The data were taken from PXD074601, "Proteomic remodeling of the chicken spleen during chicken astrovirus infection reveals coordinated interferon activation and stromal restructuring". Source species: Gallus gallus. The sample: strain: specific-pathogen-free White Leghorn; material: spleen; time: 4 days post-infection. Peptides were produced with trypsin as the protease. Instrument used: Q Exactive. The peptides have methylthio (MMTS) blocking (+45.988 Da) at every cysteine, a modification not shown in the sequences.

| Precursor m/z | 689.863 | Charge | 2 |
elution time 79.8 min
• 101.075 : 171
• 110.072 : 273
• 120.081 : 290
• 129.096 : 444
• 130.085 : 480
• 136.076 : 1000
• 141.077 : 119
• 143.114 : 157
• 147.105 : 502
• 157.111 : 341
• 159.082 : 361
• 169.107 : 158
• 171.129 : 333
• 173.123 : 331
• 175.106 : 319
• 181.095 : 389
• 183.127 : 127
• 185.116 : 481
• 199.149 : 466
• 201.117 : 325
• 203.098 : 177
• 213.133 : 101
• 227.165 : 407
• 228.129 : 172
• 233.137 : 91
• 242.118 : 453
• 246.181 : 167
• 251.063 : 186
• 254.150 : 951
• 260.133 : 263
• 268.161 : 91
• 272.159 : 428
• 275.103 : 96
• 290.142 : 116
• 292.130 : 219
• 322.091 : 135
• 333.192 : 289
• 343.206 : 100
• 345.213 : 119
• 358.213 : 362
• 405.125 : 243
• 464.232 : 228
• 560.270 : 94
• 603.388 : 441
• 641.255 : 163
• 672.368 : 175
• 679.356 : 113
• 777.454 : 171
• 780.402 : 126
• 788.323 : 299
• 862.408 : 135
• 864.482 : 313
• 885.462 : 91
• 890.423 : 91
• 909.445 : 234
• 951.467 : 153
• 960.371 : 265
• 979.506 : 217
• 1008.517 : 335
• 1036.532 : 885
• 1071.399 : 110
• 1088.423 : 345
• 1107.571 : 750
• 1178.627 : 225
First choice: ASIAGDSSSPFIVK 99%
Modifications: none; Monoisotopic mass: 1377.7140 Da; Intensity explained: 30%; Cleavages seen: 7 of 13
Fragment assignments: imm F 120.081, y1-NH3 130.085, y2 246.181, b3-H2O 254.150, b3 272.159, int PFI 358.213, y5 603.388, y7 777.454, y8 864.482, y9 979.506, y10 1036.532, y11 1107.571
Probably mixed in: TTGIVETHFTFK, charge 2, m/z 690.86; its peaks: y5 679.356, y6 780.402, y7 909.445, y8 1008.517, y10 1178.627